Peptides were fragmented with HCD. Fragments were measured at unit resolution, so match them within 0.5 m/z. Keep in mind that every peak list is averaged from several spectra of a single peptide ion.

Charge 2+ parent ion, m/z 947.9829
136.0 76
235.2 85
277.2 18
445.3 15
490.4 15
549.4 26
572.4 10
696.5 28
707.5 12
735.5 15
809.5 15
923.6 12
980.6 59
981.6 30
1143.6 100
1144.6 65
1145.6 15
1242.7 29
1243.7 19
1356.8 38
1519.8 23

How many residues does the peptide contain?
Peptide length = 16 residues.

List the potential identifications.
YVLYNVYGNLFEVSSK [near certain, 99%]

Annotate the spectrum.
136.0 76 [?]
235.2 85 [a2]
277.2 18 [?]
445.3 15 [?]
490.4 15 [?]
549.4 26 [y5]
572.4 10 [y10²⁺]
696.5 28 [y6]
707.5 12 [?]
735.5 15 [b6-NH3]
809.5 15 [y7]
923.6 12 [y8]
980.6 59 [y9]
981.6 30 [y9 13C]
1143.6 100 [y10]
1144.6 65 [y10 13C]
1145.6 15 [?]
1242.7 29 [y11]
1243.7 19 [y11 13C]
1356.8 38 [y12]
1519.8 23 [y13]

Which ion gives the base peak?
Assignment for m/z 1143.6: y10, i.e. the last 10 residues (YGNLFEVSSK), charge 1+.

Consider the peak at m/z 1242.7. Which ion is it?
m/z: 1242.7 | Ion: y11 | Description: the last 11 residues (VYGNLFEVSSK), charge 1+

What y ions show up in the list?
y5, y6, y7, y8, y9, y10, y11, y12 and y13.